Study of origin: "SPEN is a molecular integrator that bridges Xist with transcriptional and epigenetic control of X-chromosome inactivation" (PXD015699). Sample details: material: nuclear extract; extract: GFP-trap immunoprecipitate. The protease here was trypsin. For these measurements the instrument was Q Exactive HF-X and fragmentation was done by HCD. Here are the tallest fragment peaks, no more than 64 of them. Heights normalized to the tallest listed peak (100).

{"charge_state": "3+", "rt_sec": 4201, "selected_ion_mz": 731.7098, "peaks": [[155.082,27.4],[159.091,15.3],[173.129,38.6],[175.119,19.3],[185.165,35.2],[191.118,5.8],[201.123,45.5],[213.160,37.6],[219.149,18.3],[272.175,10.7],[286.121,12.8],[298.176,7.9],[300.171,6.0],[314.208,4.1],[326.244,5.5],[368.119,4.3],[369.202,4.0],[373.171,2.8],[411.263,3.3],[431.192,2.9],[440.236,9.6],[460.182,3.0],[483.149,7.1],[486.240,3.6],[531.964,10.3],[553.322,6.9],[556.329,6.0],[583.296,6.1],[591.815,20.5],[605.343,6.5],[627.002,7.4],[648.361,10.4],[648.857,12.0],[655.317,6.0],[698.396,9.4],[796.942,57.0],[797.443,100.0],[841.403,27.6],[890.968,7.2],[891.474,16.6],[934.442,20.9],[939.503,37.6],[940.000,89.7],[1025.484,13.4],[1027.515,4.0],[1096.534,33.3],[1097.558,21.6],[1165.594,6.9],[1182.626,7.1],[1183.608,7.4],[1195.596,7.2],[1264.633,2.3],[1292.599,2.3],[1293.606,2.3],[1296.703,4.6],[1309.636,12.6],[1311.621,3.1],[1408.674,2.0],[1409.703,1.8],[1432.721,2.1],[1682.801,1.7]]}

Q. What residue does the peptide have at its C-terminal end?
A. Arginine, i.e. R.

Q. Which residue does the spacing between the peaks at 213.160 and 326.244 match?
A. Spacing 113.084 -> leucine or isoleucine (L/I), residue mass 113.084.

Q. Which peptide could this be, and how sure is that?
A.
- LVIWGTDVNVATCKENFQR (0.99)

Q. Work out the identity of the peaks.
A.
| m/z | ion |
|---|---|
| 159.091 | immonium W |
| 175.119 | y1 |
| 185.165 | a2 |
| 213.160 | b2 |
| 326.244 | b3 |
| 373.171 | internal GTDV |
| 460.182 | internal WGTD |
| 655.317 | y11^2+ |
| 841.403 | y15^2+ |
| 934.442 | y16^2+ |
| 1025.484 | y8 |
| 1195.596 | y10 |
| 1292.599 | y11-17 |
| 1293.606 | y11-17 13C |
| 1309.636 | y11 |

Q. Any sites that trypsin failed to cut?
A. The missed-cleavage count is 1, with no cut after K14.

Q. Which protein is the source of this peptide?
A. DNA replication licensing factor MCM4 (Mcm4, P49717), residues 149 to 167.

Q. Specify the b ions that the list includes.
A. b2 and b3.

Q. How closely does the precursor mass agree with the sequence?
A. m/z calculated: 731.7089. Resulting error: +1.3 ppm.